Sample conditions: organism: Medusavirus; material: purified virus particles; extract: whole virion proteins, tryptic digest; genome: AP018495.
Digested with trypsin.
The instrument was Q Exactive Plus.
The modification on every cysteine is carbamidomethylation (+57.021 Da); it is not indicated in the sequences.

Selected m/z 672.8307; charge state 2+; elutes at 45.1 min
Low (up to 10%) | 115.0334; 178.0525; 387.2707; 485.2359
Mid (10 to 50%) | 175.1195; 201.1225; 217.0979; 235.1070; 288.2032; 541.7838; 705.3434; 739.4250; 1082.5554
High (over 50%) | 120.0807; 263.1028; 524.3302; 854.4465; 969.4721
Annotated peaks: y1 at 175.1195, y2 at 288.2032, y3 at 387.2707, y4 at 524.3302, y6 at 739.4250, y7 at 854.4465, y8 at 969.4721, y8++ at 485.2359, y9 at 1082.5554, y9++ at 541.7838, b2 at 263.1028, a2 at 235.1070, imm F at 120.0807
Leading candidate: FDIDDSQHVLR
Estimated confidence: 99%
Competing matches: none
Modified residues: none
Molecular formula: C58H89N17O20
Monoisotopic mass: 1343.6470 Da
Mass error: -0.1 ppm
Explained intensity: 88%
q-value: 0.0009